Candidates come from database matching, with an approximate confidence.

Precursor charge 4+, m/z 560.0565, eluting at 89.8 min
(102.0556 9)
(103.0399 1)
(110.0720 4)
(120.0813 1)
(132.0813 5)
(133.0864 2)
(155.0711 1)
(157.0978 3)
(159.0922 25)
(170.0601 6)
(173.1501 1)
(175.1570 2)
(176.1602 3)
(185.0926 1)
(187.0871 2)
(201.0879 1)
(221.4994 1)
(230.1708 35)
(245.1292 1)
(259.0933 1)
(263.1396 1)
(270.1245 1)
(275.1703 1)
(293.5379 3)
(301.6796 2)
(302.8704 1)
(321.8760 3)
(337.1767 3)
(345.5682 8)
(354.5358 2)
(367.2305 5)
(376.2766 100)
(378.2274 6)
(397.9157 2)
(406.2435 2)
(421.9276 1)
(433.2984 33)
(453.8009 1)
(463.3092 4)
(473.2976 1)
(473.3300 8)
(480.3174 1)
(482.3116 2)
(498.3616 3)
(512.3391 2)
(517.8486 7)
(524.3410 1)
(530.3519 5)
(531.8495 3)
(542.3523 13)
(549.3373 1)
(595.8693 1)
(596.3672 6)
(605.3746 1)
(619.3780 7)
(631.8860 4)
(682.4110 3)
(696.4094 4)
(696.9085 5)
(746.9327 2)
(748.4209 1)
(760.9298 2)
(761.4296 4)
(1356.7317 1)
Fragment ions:
  376.2766 y1 +K(+229.16)
  433.2984 y2 +G
  619.3780 y3 +W
  748.4209 y4 +E
  367.2305 b1 +(+229.16)-H
  480.3174 b2 +L
  354.5358 b5(3+) +S(+79.97)K(+229.16)G
  301.6796 y3-NH3(2+)
  549.3373 b3-H3PO4
  275.1703 b3-H3PO4(2+)
  453.8009 b4-H3PO4(2+)
  482.3116 b5-H3PO4(2+)
  531.8495 b6-H3PO4(2+)
  596.3672 b7-H3PO4(2+)
  631.8860 b8-H3PO4(2+)
  696.4094 b9-H3PO4(2+)
  760.9298 b10-H3PO4(2+)
  157.0978 int(GV)
  201.0879 int(EA)
  259.0933 int(EE)
  102.0556 imm E
  110.0720 imm H
  159.0922 imm W
  230.1708 tag ion
  696.9085 b9-H3PO4(2+) 13C
Peptide call: (+229.16)-HLS(+79.97)K(+229.16)GVEAEEWGK(+229.16) - confident, 99%
Calculated monoisotopic mass: 2236.1862 Da; Error: +4.8 ppm; Explained intensity: 69%; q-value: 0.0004; Observed mass: 2236.197 Da; Order taken from the database: S3-G5, V6-E9

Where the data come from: The sample comes from Mus musculus. The proteins were cleaved with trypsin. Fragmentation = HCD.